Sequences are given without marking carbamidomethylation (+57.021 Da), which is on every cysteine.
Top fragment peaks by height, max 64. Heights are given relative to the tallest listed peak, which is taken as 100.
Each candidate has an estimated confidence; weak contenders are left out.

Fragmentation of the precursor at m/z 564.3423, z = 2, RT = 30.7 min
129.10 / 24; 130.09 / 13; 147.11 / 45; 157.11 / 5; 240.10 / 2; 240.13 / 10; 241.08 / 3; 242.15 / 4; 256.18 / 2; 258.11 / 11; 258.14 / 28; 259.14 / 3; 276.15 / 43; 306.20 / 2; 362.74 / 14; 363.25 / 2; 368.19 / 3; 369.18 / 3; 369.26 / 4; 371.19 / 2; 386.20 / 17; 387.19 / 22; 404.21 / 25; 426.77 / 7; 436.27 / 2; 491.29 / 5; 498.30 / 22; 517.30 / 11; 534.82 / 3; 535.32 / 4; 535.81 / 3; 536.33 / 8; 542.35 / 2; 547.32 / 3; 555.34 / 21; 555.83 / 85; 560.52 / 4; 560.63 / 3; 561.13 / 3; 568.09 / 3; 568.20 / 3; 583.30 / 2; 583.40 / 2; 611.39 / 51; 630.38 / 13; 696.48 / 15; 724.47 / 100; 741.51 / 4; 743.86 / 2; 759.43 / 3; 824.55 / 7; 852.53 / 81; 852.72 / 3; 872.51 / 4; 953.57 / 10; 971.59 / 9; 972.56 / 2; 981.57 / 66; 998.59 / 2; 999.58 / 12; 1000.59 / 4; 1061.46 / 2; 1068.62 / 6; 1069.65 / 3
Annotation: 724.47 b6; 555.83 precursor-NH3++; 852.53 b7; 981.57 b8; 611.39 b5; 147.11 y1; 276.15 y2; 258.14 y2-H2O; 404.21 y3; 129.10 y1-H2O; 498.30 b4; 387.19 y3-NH3; 555.34 precursor-H2O++; 386.20 y3-H2O; 696.48 a6; 362.74 b6++; 630.38 y5; 130.09 y1-NH3; 258.11 int. QE; 517.30 y4; 953.57 y8-H2O; 971.59 y8; 426.77 b7++; 491.29 b8++; 369.26 b3; 872.51 y7; 242.15 int. IQ; 759.43 y6; 371.19 int. IQE; 256.18 b2; 306.20 b5++; 240.10 int. QE-H2O
Assignment: RVLELIQEK, 0.99
Explained intensity: 86%
Neutral mass: 1126.670 Da
Residues the ladder does not order: none

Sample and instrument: Experimental condition: run type: standard. MS2 fragmentation method: HCD. The peptides are synthetic standards.